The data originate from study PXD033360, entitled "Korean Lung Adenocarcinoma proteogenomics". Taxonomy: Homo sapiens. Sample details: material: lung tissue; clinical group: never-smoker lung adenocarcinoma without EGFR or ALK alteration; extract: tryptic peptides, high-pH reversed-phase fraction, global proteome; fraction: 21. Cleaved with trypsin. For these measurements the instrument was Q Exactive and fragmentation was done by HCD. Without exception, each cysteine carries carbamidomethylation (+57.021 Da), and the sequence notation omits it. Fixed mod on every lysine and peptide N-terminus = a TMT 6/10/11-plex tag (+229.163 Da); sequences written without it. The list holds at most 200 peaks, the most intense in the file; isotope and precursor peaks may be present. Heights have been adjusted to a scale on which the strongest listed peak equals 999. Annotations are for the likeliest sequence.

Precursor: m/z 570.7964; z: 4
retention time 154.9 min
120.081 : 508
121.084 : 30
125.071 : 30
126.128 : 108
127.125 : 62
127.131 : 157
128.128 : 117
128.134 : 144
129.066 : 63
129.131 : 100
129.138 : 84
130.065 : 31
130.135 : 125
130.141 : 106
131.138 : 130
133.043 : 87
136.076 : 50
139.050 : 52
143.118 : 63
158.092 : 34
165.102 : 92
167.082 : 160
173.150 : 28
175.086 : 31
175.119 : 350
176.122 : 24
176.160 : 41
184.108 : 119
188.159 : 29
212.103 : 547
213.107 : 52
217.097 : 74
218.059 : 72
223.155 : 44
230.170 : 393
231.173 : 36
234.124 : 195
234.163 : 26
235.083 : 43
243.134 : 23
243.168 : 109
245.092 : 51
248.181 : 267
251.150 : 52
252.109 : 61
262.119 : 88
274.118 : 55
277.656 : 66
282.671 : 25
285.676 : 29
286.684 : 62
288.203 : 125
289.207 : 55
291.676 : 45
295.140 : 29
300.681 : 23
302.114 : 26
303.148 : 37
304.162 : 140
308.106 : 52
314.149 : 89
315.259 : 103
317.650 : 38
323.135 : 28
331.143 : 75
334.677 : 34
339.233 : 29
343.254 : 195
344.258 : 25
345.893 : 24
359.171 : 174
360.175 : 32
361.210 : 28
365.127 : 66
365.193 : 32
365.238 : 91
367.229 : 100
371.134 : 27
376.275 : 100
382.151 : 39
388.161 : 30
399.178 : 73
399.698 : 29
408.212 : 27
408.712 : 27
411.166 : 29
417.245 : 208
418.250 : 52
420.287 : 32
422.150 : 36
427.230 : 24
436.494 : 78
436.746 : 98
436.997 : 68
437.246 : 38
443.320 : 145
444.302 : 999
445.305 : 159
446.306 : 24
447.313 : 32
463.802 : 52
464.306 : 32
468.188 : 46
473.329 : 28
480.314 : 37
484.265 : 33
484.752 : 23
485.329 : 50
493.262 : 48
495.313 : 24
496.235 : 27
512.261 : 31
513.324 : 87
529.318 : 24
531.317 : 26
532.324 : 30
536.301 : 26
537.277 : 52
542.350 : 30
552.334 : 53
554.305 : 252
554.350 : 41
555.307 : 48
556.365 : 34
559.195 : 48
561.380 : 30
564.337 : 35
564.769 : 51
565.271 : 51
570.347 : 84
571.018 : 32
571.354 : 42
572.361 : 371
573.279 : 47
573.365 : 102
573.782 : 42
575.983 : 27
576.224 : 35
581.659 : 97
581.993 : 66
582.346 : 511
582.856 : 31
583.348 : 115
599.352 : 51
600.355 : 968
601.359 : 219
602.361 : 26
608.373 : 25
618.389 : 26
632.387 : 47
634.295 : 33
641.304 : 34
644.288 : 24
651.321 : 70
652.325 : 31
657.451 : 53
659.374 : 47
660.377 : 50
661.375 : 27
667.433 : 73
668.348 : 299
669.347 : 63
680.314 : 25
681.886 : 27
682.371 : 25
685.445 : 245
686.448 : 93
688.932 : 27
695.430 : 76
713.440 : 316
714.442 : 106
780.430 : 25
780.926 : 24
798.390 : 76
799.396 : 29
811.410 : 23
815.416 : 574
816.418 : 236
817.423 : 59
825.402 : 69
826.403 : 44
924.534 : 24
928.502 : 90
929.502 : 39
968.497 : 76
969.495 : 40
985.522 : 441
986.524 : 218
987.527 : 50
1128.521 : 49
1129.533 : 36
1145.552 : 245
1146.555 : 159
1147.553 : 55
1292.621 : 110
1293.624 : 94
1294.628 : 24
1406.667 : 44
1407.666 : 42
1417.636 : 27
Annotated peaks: y1 +R 175.12 | y2 +E 304.16 | y3 +L 417.25 | y4 +H 554.31 | y4++ 277.66 | y5 +N 668.35 | y5++ 334.68 | y6 +F 815.42 | y6++ 408.21 | y7 +I 928.50 | y8 +G 985.52 | y8++ 493.26 | y9 +C 1145.55 | y9++ 573.28 | y10 +F 1292.62 | y11 +N 1406.67 | b1 +L 343.25 | y1-NH3 158.09 | y4-NH3 537.28 | y5-NH3 651.32 | y6-NH3 798.39 | y6-NH3++ 399.70 | y8-NH3 968.50 | y8-NH3++ 484.75 | y9-NH3 1128.52 | y9-NH3++ 564.77 | b3-CH4SO 513.32 | b4-CH4SO 600.36 | b5-CH4SO 713.44 | b7-CH4SO 924.53 | a1 315.26 | internal-CGI 331.14 | internal-PNF 359.17 | internal-FCG 365.13 | internal-NHL 365.19 | internal-FNH 399.18 | internal-NFC 422.15 | internal-IFNH 512.26 | internal-PNFCG 576.22 | F immonium 120.08 | C(cam) immonium 133.04 | whole tag 230.17 | reporter 126.13 | reporter 127.13 | reporter 127.13 | reporter 128.13 | reporter 128.13 | reporter 129.13 | reporter 129.14 | reporter 130.14 | reporter 130.14 | reporter 131.14 | F immonium isotope 121.08 | y1 isotope 176.12 | whole tag isotope 231.17 | b1 isotope 344.26 | internal-PNF isotope 360.18 | y6++ isotope 408.71 | y3 isotope 418.25 | y4 isotope 555.31 | y9-NH3++ isotope 565.27 | y9++ isotope 573.78 | b4-CH4SO isotope 601.36 | b4-CH4SO 2nd isotope 602.36 | y5-NH3 isotope 652.33 | y5 isotope 669.35 | b5-CH4SO isotope 714.44 | y6-NH3 isotope 799.40 | y6 isotope 816.42 | y6 2nd isotope 817.42 | y7 isotope 929.50 | y8-NH3 isotope 969.50 | y8 isotope 986.52 | y8 2nd isotope 987.53 | y9-NH3 isotope 1129.53 | y9 isotope 1146.56 | y9 2nd isotope 1147.55 | y10 isotope 1293.62 | y10 2nd isotope 1294.63 | y11 isotope 1407.67
Rank 1: LM[Oxidation]SSLPNFCGIFNHLER
Estimated probability: 90%
Modifications: oxidation on M2; Theoretical neutral mass: 2279.1394 Da; Mass error: +7.5 ppm; Protein match: KH domain-containing RNA-binding protein QKI (QKI, Q96PU8); Protein's organism: Homo sapiens; Neutral mass: 2279.156 Da; Residues the ladder does not order: M2-P6